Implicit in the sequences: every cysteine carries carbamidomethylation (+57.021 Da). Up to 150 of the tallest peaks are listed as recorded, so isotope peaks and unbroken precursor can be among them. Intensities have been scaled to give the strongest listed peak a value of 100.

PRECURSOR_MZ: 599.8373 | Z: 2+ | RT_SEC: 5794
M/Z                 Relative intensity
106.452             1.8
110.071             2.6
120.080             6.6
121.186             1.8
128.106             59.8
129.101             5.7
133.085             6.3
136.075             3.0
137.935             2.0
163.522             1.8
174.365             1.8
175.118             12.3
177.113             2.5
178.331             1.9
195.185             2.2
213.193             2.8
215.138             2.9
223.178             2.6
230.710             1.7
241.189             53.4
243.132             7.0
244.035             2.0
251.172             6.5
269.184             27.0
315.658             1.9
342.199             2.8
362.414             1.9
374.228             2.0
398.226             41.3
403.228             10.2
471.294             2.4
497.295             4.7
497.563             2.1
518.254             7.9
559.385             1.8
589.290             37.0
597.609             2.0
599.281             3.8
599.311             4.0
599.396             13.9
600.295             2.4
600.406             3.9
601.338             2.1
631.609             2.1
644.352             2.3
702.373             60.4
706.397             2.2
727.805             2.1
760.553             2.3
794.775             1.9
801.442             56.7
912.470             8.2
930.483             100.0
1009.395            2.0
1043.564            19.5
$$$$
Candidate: (ac)-LLEVLADLDR, 99%
Modified residues: acetylation on the N-terminus
Matched intensity: 83%
Bonds covered: 8 of 9
Precursor neutral mass: 1197.660 Da
Residues the ladder does not order: L8-D9
Fragment assignments: a1+ at 128.106, y1+ at 175.118, LE-CO internal at 215.138, a2+ at 241.189, LE internal at 243.132, b2-H2O+ at 251.172, b2+ at 269.184, LEV internal at 342.199, b3+ at 398.226, y3+ at 403.228, b4+ at 497.295, y4+ at 518.254, y5+ at 589.290, y6+ at 702.373, y7+ at 801.442, y8-H2O+ at 912.470, y8+ at 930.483, y9+ at 1043.564

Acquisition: The sample comes from Homo sapiens. For digestion, trypsin was used. The experiment used HCD for fragmentation.